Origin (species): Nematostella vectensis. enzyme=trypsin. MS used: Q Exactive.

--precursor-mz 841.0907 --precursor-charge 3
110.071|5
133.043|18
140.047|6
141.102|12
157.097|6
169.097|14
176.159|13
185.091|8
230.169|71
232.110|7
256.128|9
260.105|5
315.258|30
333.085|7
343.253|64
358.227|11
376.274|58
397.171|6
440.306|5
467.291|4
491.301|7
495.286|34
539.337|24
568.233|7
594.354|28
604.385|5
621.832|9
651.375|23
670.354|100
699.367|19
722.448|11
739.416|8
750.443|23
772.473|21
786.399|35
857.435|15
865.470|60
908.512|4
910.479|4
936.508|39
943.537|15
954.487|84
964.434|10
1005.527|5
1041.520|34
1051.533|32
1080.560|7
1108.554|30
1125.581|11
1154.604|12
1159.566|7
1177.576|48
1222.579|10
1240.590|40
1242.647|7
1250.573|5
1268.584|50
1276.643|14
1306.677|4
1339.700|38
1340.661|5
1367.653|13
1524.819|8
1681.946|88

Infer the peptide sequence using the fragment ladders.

The precursor ion at m/z 841.0907 carries charge 3+, so its neutral mass is 2520.250 Da.

y ions read from the C-terminal end; the starting point is water plus a proton (19.018):
y1 376.274: +357.256 = K(+229.16)
y2 539.337: +163.063 = Y
y3 699.367: +160.030 = C(+57.02)
y4 786.399: +87.032 = S
y5 857.435: +71.036 = A
y6 954.487: +97.052 = P
y7 1041.520: +87.033 = S
y8 1154.604: +113.084 = L/I
Subtracting the last y ion from MH+: 1366.65 = an unread stretch

With a proton (1.007) as the starting point, the b ladder from the N-terminus reads:
b1 358.227: +357.220 = Q with the terminal +229.16
b2 495.286: +137.059 = H
b3 594.354: +99.068 = V
b4 651.375: +57.021 = G
b5 750.443: +99.068 = V
b6 865.470: +115.027 = D
b7 936.508: +71.038 = A
b8 1051.533: +115.025 = perhaps D
b9 1108.554: +57.021 = G
b10 1268.584: +160.030 = C(+57.02)
b11 1367.653: +99.069 = V

What the steps support is (+229.16)-QHVGVDA(115.025 Da)GC(+57.02)VLSPASC(+57.02)YK(+229.16); they leave the rest open. Each L may be isoleucine.

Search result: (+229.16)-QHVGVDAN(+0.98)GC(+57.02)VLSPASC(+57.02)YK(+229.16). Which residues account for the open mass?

The gap of 115.025 is N(+0.98), calculated 115.027.
Peptide mass: 2520.251 Da (calculated).

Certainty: 99%
Ions assigned: [(954.49, "y6"), (230.17, "tag ion"), (865.47, "b6"), (376.27, "y1"), (1268.58, "b10"), (1240.59, "a10"), (936.51, "b7"), (786.40, "y4"), (495.29, "b2"), (1041.52, "y7"), (1051.53, "b8"), (1108.55, "b9"), (594.35, "b3"), (539.34, "y2"), (750.44, "b5"), (651.38, "b4"), (699.37, "y3"), (133.04, "immonium C(cam)"), (857.44, "y5"), (169.10, "internal-PA"), (1367.65, "b11"), (141.10, "internal-PA-CO"), (1154.60, "y8"), (358.23, "b1"), (722.45, "a5"), (256.13, "internal-SPA"), (185.09, "internal-SP"), (333.09, "internal-N(+0.98)GC(+57.02)"), (1080.56, "a9"), (232.11, "internal-C(+57.02)V-CO"), (157.10, "internal-VG"), (110.07, "immonium H"), (1250.57, "b10-H2O"), (260.11, "internal-C(+57.02)V"), (908.51, "a7"), (467.29, "a2")]